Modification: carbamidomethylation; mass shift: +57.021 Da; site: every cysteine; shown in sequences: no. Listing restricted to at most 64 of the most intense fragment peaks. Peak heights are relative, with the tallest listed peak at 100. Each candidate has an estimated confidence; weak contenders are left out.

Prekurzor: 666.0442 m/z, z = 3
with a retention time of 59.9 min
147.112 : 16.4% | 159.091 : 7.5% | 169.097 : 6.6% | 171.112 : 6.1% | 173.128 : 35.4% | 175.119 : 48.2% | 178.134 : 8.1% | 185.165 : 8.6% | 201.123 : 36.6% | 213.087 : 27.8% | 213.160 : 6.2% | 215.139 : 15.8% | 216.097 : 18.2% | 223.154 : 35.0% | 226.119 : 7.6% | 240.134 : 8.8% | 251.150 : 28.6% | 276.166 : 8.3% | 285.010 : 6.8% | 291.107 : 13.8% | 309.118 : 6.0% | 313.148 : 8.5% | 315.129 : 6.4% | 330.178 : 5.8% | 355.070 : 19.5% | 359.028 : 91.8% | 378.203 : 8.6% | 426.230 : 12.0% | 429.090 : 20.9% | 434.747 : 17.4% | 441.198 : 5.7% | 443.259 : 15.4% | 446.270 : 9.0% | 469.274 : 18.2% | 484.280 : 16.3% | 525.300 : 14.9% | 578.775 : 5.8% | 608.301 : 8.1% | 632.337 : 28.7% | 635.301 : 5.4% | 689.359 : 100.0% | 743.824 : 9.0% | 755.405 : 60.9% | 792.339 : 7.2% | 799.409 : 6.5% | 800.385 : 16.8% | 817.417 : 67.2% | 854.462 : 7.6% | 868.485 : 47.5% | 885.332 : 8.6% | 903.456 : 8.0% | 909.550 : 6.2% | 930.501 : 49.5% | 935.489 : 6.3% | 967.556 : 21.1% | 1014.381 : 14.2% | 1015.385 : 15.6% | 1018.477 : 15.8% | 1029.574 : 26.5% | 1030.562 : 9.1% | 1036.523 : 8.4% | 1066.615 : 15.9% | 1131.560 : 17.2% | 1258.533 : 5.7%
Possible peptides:
- NSKIPSGAIVVLQGGEAVTR (99%)
PTMs: none | Chemical formula: C86H150N26O28 | Monoisotopic mass: 1995.1113 Da | Error: -0.3 ppm | Explained intensity: 59% | Bond coverage: 12 of 19 | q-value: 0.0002 | Order taken from the database: N1-K3, P5-A8, G15-E16, A17-V18
Matched peaks: 171.112 -> int(AV) | 173.128 -> int(VT-CO) | 175.119 -> y1+ | 185.165 -> int(IV-CO) | 201.123 -> int(VT) | 213.160 -> int(IV) | 216.097 -> int(SGA) | 276.166 -> y2+ | 313.148 -> b3-NH3+ | 315.129 -> int(GGEA) | 330.178 -> b3+ | 378.203 -> b8++ | 426.230 -> b4-NH3+ | 434.747 -> b9++ | 443.259 -> b4+ | 446.270 -> y4+ | 484.280 -> b10++ | 525.300 -> b11-NH3++ | 632.337 -> y6+ | 689.359 -> y7+ | 755.405 -> b8+ | 799.409 -> y8-H2O+ | 800.385 -> y8-NH3+ | 817.417 -> y8+ | 868.485 -> b9+ | 930.501 -> y9+ | 967.556 -> b10+ | 1029.574 -> y10+ | 1066.615 -> b11+

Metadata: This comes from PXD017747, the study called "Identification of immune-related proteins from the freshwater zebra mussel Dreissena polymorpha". Source species: Dreissena polymorpha. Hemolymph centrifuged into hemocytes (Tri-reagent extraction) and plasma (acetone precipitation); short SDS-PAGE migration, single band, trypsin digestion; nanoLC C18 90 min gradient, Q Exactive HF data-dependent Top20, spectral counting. Protein digestion was performed with trypsin. The measurements were made on Q Exactive HF.